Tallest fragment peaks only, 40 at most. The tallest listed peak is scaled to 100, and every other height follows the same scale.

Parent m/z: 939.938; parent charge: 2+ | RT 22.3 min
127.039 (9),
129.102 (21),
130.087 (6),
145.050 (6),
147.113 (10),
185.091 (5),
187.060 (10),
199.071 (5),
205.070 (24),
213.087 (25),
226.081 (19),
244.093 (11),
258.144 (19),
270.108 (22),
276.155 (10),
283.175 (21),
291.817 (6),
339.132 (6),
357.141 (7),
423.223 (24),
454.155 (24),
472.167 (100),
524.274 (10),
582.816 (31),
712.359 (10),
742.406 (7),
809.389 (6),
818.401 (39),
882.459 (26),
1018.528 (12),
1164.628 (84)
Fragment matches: 147.11 -> y1 +K | 276.16 -> y2 +E | 423.22 -> y3 +F | 524.27 -> y4 +T | 882.46 -> y8 | 1164.63 -> y11 +PGK | 582.82 -> y11(2+) | 712.36 -> y14(2+) +GSD | 818.40 -> y16(2+) +PD | 244.09 -> b2 +EN | 129.10 -> y1-18 | 130.09 -> y1-17 | 258.14 -> y2-18 | 809.39 -> y16-18(2+) | 226.08 -> b2-18 | 185.09 -> internal PD-28 | 213.09 -> internal PD | 270.11 -> internal PDG | 283.18 -> internal PGK | 357.14 -> internal PDGS | 472.17 -> internal PDGSD
Likeliest peptide: ENPDGSDPGKSGTLTFEK (confidence 90%)
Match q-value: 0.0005 | Protein: chitinase (AFUA_3G07160, A4D9F7)

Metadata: Recorded for this sample: material: resting conidia. The proteins had been digested by trypsin. Instrument = Q Exactive.